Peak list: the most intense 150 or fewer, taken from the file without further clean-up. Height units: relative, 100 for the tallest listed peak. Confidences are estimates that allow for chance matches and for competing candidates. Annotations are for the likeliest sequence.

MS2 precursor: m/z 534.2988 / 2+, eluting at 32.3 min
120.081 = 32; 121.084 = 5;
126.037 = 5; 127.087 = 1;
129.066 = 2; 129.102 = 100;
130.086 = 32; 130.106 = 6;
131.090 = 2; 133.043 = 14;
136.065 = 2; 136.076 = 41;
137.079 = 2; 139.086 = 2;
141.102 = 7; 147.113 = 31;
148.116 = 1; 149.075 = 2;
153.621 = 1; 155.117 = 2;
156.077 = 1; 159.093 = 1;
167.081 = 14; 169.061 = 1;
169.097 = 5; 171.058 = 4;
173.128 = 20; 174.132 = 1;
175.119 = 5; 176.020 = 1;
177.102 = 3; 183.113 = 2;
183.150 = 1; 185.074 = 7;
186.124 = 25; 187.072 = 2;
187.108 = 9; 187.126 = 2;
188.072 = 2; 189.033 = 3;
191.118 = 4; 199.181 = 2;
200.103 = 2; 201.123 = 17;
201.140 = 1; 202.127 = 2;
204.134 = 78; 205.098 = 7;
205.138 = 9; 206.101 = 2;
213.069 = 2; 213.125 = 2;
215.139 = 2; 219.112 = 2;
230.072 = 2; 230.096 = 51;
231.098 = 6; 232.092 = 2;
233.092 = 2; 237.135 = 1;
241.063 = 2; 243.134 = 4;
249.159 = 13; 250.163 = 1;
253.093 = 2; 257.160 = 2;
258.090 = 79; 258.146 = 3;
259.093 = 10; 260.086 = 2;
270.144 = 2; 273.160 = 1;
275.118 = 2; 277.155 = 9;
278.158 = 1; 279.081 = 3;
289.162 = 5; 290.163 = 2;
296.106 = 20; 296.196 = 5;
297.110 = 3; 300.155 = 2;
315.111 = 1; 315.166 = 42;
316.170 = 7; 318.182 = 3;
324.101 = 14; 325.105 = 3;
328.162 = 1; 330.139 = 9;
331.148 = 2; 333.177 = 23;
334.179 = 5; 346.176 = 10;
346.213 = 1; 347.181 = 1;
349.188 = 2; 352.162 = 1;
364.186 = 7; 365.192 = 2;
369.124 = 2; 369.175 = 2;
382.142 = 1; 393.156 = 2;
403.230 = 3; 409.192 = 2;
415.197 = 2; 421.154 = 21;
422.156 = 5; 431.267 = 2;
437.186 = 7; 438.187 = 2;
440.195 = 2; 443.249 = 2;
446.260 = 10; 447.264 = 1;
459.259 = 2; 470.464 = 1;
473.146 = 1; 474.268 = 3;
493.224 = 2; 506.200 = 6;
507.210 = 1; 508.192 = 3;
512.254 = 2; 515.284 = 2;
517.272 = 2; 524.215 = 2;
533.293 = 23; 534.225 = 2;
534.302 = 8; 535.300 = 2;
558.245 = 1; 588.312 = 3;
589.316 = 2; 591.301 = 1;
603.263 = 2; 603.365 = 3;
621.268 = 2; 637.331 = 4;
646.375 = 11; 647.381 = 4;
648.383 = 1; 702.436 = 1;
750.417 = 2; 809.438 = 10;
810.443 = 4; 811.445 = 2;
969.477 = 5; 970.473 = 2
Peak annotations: 147.113 y1, 346.213 y3, 403.230 y4, 474.268 y5, 637.331 y6, 750.417 y7, 205.098 b2, 318.182 b3, 431.267 b4, 129.102 y1-H2O, 130.086 y1-NH3, 257.160 y2-H2O, 258.146 y2-NH3, 177.102 a2, 534.302 parent++, 120.081 Imm-F, 136.076 Imm-Y, 121.084 Imm-F isotope, 130.106 y1-H2O isotope, 131.090 y1-NH3 isotope, 137.079 Imm-Y isotope, 148.116 y1 isotope, 206.101 b2 isotope
Sequence: FGILYAGAQK
Conf.: 0.50
Lower-ranked matches: FGIIYAGAQK (prob. 0.50)
These differ only by I and L, which have the same mass.

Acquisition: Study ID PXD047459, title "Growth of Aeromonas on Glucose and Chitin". Organisms in this study: Aeromonas bestiarum and Aeromonas rivuli. Cell pellets were lysed with beads and sonication; proteins from cells or supernatant were TCA precipitated, reduced, alkylated and trypsin digested, then HLB desalted. NanoLC C18 with a 240 min gradient on a Q Exactive Plus, DDA top10 HCD, duplicate injections. Recorded for this sample: strain: DSM 13956; material: culture supernatant (secretome); medium: M9 minimal medium with amorphous chitin 0.5 g/L. The digestion used trypsin. For these spectra the fragmentation method was HCD.